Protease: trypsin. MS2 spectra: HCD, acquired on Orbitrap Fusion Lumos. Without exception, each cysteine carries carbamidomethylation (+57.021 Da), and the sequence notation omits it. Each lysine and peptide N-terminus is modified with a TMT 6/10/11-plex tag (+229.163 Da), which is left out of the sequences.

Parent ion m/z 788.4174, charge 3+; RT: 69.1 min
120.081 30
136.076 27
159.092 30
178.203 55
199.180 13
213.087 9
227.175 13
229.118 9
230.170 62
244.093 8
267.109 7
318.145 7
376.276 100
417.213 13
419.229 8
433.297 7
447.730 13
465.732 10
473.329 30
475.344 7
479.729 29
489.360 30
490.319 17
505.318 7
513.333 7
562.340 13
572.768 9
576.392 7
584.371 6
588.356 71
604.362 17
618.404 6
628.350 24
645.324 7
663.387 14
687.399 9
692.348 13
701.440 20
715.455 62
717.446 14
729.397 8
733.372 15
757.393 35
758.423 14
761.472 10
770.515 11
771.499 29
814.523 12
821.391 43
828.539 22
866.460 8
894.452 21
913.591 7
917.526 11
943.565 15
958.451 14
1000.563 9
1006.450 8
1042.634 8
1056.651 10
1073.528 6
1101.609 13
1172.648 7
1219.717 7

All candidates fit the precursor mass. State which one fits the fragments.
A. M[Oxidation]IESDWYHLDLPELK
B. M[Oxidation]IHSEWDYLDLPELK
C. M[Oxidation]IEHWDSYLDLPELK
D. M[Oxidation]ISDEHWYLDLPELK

D, i.e. M[Oxidation]ISDEHWYLDLPELK.

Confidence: 99%
Peak identities: imm. Y at 136.076 | imm. W at 159.092 | cleaved tag at 230.170 | y1 at 376.276 | b6 2+ at 479.729 | y2 at 489.360 | b7 2+ at 572.768 | y3 at 618.404 | b4-CH4SO at 628.350 | b4 at 692.348 | y4 at 715.455 | b5-CH4SO at 757.393 | b5 at 821.391 | y5 at 828.539 | b6-CH4SO at 894.452 | y6 at 943.565 | b6 at 958.451 | y7 at 1056.651 | y8 at 1219.717